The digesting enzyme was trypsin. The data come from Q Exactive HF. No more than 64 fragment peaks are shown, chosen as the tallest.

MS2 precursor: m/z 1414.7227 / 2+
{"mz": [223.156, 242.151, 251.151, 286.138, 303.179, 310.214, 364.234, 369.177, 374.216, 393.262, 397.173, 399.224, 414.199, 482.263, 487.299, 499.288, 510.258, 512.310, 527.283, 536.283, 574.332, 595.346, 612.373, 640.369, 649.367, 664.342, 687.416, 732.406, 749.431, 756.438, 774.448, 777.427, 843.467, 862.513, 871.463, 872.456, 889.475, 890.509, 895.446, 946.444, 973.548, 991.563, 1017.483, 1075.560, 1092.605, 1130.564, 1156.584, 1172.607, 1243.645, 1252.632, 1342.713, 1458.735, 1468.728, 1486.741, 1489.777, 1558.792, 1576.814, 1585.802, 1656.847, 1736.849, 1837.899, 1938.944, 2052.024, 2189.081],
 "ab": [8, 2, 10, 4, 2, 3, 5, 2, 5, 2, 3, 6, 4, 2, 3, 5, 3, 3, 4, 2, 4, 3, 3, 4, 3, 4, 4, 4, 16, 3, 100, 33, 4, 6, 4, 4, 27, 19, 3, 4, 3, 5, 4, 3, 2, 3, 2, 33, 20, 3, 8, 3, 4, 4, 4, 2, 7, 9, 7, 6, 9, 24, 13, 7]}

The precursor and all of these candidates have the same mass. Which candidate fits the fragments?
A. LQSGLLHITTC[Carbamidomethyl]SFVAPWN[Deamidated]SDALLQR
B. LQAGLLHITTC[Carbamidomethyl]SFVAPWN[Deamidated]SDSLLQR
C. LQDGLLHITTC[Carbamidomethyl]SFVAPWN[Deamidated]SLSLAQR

Answer: C

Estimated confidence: secure, 99%
Fragment ions:
m/z 303.179: y2
m/z 374.216: y3
m/z 487.299: y4
m/z 574.332: y5
m/z 687.416: y6
m/z 774.448: y7
m/z 889.475: y8
m/z 1075.560: y9
m/z 1172.607: y10
m/z 1243.645: y11
m/z 1342.713: y12
m/z 1489.777: y13
m/z 1576.814: y14
m/z 1736.849: y15
m/z 1837.899: y16
m/z 1938.944: y17
m/z 2052.024: y18
m/z 2189.081: y19
m/z 242.151: b2
m/z 414.199: b4
m/z 527.283: b5
m/z 640.369: b6
m/z 777.427: b7
m/z 890.509: b8
m/z 991.563: b9
m/z 1092.605: b10
m/z 1252.632: b11
m/z 1486.741: b13
m/z 1585.802: b14
m/z 1656.847: b15
m/z 756.438: y7-H2O
m/z 871.463: y8-H2O
m/z 872.456: y8-NH3
m/z 1558.792: y14-H2O
m/z 397.173: b4-NH3
m/z 510.258: b5-NH3
m/z 973.548: b9-H2O
m/z 1468.728: b13-H2O
m/z 499.288: a5
m/z 612.373: a6
m/z 749.431: a7
m/z 862.513: a8
m/z 1458.735: a13
m/z 223.156: internal LH-CO
m/z 251.151: internal LH
m/z 286.138: internal DGL
m/z 364.234: internal LLH
m/z 399.224: internal DGLL